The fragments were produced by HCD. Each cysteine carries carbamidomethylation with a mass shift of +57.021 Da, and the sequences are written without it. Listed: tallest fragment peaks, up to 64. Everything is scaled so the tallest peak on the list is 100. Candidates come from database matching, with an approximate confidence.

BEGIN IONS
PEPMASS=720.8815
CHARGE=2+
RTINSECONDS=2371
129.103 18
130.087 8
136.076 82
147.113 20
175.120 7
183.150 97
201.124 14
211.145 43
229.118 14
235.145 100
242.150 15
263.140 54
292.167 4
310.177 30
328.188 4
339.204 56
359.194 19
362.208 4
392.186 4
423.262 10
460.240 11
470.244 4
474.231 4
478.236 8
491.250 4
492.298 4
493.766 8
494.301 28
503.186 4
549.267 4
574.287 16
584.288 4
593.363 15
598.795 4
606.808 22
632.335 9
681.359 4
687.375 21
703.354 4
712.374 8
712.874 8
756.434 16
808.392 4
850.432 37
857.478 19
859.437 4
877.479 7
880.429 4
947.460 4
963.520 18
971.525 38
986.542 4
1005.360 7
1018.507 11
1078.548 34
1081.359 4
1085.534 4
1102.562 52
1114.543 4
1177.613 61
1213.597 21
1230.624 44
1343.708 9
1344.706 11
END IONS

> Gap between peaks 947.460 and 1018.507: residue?
The gap amounts to 71.047; the matching residue is alanine (A) at residue mass 71.037.

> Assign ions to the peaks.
[(147.113, "y1+"), (310.177, "y2+"), (423.262, "y3+"), (494.301, "y4+"), (593.363, "y5+"), (756.434, "y6+"), (857.478, "y7+"), (971.525, "y8+"), (1102.562, "y9+"), (1230.624, "y10+"), (1343.708, "y11+"), (211.145, "b2+"), (339.204, "b3+"), (470.244, "b4+"), (584.288, "b5+"), (947.460, "b8+"), (1018.507, "b9+"), (129.103, "y1-H2O+"), (130.087, "y1-NH3+"), (292.167, "y2-H2O+"), (1085.534, "y9-NH3+"), (1213.597, "y10-NH3+"), (606.808, "y10-H2O++"), (183.150, "a2+"), (712.374, "precursor-NH3++"), (235.145, "internal-YV-CO"), (242.150, "internal-LQ"), (263.140, "internal-YV"), (136.076, "immonium Y"), (712.874, "precursor-NH3++ M+1"), (1344.706, "y11+ M+1")]

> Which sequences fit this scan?
PLQMNTYVALYK (0.99)